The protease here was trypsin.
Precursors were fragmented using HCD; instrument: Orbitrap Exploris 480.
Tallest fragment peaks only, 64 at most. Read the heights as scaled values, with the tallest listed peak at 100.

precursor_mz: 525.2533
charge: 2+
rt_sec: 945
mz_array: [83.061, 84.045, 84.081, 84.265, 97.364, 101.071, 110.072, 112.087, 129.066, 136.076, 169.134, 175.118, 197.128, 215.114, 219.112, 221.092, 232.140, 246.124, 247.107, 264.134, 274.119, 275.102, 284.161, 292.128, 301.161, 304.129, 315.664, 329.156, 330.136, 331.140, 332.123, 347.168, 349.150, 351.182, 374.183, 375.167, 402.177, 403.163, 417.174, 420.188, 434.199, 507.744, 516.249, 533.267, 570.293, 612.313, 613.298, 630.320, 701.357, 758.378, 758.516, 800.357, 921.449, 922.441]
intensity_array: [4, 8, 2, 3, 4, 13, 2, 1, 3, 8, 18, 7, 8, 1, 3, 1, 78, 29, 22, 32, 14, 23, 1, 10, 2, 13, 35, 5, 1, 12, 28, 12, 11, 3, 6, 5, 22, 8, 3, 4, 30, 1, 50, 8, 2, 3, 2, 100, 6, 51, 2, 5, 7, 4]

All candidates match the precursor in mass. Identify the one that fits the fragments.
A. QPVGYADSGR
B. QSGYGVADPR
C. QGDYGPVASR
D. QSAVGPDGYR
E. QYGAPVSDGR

E. Matched fragment ions of the b and y series: 4 for A, 2 for B, 2 for C, 2 for D and 14 for E.

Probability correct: 0.99
Ion assignments: immonium Q-NH3 84.05, a1 101.07, immonium R-NH3 112.09, GA internal 129.07, immonium Y 136.08, PV-CO internal 169.13, y1 175.12, PV internal 197.13, y2-NH3 215.11, YG internal 221.09, y2 232.14, a2 264.13, b2-H2O 274.12, b2-NH3 275.10, PVS internal 284.16, b2 292.13, y6++ 315.66, y3-H2O 329.16, b3-H2O 331.14, b3-NH3 332.12, y3 347.17, b3 349.15, y7++ 351.18, b4-H2O 402.18, b4-NH3 403.16, y4-NH3 417.17, b4 420.19, y4 434.20, precursor-H2O++ 516.25, y5 533.27, y6-H2O 612.31, y6-NH3 613.30, y6 630.32, y7 701.36, y8 758.38, b8-H2O 800.36, y9 921.45